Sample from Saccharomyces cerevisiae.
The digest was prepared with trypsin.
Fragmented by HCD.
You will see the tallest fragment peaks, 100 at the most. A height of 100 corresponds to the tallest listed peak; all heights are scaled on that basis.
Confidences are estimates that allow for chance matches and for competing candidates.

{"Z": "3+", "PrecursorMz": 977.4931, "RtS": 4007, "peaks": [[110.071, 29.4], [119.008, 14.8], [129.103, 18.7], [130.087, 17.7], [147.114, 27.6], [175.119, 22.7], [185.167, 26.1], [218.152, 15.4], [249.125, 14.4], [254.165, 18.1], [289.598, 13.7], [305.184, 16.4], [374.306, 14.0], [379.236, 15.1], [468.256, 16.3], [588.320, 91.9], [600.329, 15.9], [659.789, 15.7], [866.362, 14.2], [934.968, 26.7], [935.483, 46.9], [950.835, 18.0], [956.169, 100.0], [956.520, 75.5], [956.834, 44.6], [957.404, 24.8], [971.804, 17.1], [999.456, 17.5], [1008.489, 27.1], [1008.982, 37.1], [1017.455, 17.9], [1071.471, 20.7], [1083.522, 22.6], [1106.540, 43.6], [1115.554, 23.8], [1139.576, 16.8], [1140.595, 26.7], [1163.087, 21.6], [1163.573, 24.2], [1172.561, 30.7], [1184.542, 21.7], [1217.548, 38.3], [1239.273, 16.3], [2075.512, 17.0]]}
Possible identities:
1. PRPNEELVFGQTFTDHM[+15.9949]LTIPWSAK 90%
PTMs: oxidation on M17
Formula: C133H200N34O39S
Calculated mass: 2929.4433 Da
Error: +4.8 ppm
Share of listed intensity explained: 56%
Cleavages seen: 11 of 24
From protein: Branched-chain-amino-acid aminotransferase, mitochondrial (BAT1, P38891)
Location: 39-63
Taxon: Saccharomyces cerevisiae
Order not shown by the fragments: P1-R2, P3-V8, F9-G10, Q11-D15, L18-T19, P21-W22
Peak annotations: 110.071 is imm H, 129.103 is y1-H2O, 130.087 is y1-NH3, 147.114 is y1, 218.152 is y2, 254.165 is b2, 305.184 is y3, 468.256 is b8++, 588.320 is y5, 600.329 is y10++, 934.968 is b16++, 935.483 is b8, 956.169 is p-CH4SO+++, 971.804 is p-NH3+++, 999.456 is b17-H2O++, 1008.489 is b17++, 1008.982 is b17++ isotope, 1106.540 is b19-H2O++, 1115.554 is b19++, 1139.576 is b10, 1163.087 is b20-H2O++, 1163.573 is b20-NH3++